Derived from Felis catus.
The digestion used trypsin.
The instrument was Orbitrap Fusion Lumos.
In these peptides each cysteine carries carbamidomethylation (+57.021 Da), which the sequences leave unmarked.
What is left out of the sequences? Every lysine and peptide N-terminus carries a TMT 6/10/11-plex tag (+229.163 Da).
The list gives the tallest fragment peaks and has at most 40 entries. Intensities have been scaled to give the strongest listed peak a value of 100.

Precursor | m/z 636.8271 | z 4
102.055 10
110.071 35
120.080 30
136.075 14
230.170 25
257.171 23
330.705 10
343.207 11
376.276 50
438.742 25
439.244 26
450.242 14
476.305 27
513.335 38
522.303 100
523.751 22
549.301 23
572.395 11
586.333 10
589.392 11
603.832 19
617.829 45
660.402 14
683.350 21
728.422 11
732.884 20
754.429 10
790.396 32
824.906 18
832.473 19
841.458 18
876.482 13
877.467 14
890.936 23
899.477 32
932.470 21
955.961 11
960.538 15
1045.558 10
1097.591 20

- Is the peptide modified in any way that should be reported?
  No, none.

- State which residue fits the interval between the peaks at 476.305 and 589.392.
  Taking the difference yields 113.087, in agreement with leucine or isoleucine (L/I), residue mass 113.084.

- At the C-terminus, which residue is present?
  Residue: arginine (R).

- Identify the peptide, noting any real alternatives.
  FVLQDGAHHMVDSNEISFIR
Probability: 99%

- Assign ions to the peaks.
  522.303: y_4
617.829: b_9++
110.071: immonium H
790.396: b_12++
120.080: immonium F
476.305: b_2
230.170: whole tag
890.936: b_14++
549.301: b_8++
683.350: b_10++
732.884: b_11++
1097.591: b_8
832.473: b_5
824.906: b_13-H2O++
960.538: b_7
589.392: b_3
102.055: immonium E

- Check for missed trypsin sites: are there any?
  No, none.

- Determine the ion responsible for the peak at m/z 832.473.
  m/z 832.473: b_5, the first 5 residues (FVLQD), charge 1+.

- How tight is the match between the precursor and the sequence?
  Since the calculated m/z is 636.8271, the error works out to 0.0 ppm.

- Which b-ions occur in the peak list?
  b2, b3, b5, b7, b8, b9, b10, b11, b12 and b14.